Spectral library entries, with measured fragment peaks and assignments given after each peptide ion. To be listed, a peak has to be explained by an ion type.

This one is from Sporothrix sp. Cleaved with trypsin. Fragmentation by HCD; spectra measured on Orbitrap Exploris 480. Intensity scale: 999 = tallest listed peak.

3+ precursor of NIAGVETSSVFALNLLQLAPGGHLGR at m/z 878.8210
120.081 57 imm. F
175.119 58 y(1)+
200.139 999 a(2)+
211.108 24 b(2)-NH3+
228.134 515 b(2)+
232.141 61 y(2)+
242.150 48 LQ internal
281.161 18 b(3)-H2O+
282.145 31 b(3)-NH3+
286.138 22 GVE internal
299.172 169 b(3)+
339.165 32 b(4)-NH3+
341.220 32 LNL internal
345.224 35 y(3)+
347.194 60 y(7)++
356.192 121 b(4)+
357.177 54 AGVE internal
382.712 21 y(8)++
410.243 24 QLAP internal
427.266 50 a(5)+
438.239 18 b(5)-NH3+
455.263 55 b(5)+
482.288 22 y(4)+
539.302 23 y(5)+
584.309 21 b(6)+
596.325 35 y(6)+
676.354 30 y(7)-NH3+
685.345 18 b(7)+
693.379 795 y(7)+
764.416 377 y(8)+
940.473 27 b(10)-H2O+
988.536 47 y(10)-NH3+
1005.560 280 y(10)+
1105.545 18 b(11)+
1118.644 215 y(11)+
1158.579 22 b(12)-H2O+
1176.594 41 b(12)+
1204.163 25 y(24)++
1214.701 77 y(12)-NH3+
1231.728 91 y(12)+
1289.681 42 b(13)+
1345.771 180 y(13)+
1458.855 114 y(14)+
1529.889 98 y(15)+
1676.971 130 y(16)+
1776.036 24 y(17)+
Est. probability: 99%

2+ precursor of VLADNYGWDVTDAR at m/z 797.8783
136.076 159 imm. Y
157.133 67 LA-CO internal
158.093 42 y(1)-NH3+
159.076 39 AD-CO internal
159.092 61 imm. W
175.119 241 y(1)+
185.129 90 LA internal
185.165 862 a(2)+
187.070 75 AD internal
213.160 578 b(2)+
230.079 64 DN internal
246.156 735 y(2)+
250.119 43 NY-CO internal
278.115 58 NY internal
284.197 90 b(3)+
300.156 58 LAD internal
301.115 121 ADN internal
361.181 92 y(3)+
393.143 48 DNY internal
401.180 79 WDV internal
462.232 165 y(4)+
464.181 51 ADNY internal
496.239 84 b(5)-NH3+
561.301 290 y(5)+
659.306 44 b(6)-NH3+
676.327 374 b(6)+
862.406 217 y(7)+
901.426 39 b(8)-H2O+
902.411 45 b(8)-NH3+
919.427 999 b(8)+
1082.492 321 y(9)+
1179.514 56 y(10)-NH3+
1196.532 235 y(10)+
1311.561 258 y(11)+
1365.560 88 y(12)-NH3+
1382.598 423 y(12)+
Est. probability: 99%